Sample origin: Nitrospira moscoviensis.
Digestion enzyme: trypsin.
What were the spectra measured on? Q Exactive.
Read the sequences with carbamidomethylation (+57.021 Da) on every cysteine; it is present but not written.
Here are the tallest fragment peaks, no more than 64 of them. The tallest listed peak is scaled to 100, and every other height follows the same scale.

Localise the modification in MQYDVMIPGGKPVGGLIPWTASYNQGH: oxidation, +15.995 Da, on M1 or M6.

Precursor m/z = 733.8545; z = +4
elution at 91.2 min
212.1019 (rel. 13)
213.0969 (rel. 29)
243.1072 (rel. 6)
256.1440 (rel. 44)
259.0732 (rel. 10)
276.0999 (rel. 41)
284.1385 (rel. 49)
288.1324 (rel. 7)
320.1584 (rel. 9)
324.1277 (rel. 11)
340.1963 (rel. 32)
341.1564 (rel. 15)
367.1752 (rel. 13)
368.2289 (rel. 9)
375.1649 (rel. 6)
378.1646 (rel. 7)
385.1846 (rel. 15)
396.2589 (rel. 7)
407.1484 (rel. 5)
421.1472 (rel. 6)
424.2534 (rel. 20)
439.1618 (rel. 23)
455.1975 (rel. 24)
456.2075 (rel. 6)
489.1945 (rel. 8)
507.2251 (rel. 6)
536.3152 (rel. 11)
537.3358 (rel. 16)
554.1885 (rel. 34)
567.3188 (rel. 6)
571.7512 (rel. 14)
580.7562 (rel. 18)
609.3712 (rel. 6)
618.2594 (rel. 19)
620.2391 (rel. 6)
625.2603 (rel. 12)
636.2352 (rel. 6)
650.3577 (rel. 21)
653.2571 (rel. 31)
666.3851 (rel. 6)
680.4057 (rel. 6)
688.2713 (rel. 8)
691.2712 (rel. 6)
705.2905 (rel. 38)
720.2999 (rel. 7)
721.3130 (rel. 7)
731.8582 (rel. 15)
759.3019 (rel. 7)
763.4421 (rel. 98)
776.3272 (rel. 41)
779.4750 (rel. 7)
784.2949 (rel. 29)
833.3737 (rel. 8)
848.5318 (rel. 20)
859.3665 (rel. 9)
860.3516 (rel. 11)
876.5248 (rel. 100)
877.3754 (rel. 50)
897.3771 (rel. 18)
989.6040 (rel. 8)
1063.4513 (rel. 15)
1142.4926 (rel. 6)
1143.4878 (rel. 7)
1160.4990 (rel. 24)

The site that agrees with b2 at 276.0999, b4 at 554.1885 and b5 at 653.2571 is M1 and not M6. The modification lies on M1, hence M[Oxidation]QYDVMIPGGKPVGGLIPWTASYNQGH.

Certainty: very high
Assigned peaks:
y2	213.0969
y3	341.1564
y4	455.1975
y5	618.2594
y6	705.2905
y7	776.3272
y8	877.3754
y9	1063.4513
y10	1160.4990
y10^2+	580.7562
b2	276.0999
b3	439.1618
b4	554.1885
b5	653.2571
b6	784.2949
b7	897.3771
y3-NH3	324.1277
y6-NH3	688.2713
y7-NH3	759.3019
y8-H2O	859.3665
y8-NH3	860.3516
y10-H2O	1142.4926
y10-NH3	1143.4878
y10-H2O^2+	571.7512
b2-CH4SO	212.1019
b2-NH3	259.0732
b3-CH4SO	375.1649
b3-H2O	421.1472
b5-NH3	636.2352
b6-CH4SO	720.2999
a5	625.2603
internal-NQ	243.1072
internal-PW-CO	256.1440
internal-PW	284.1385
internal-WT	288.1324
internal-PGGK	340.1963
internal-PWT-H2O	367.1752
internal-YDV	378.1646
internal-PWT	385.1846
internal-PVGGL	424.2534
internal-PGGKPV	536.3152
internal-PVGGLI	537.3358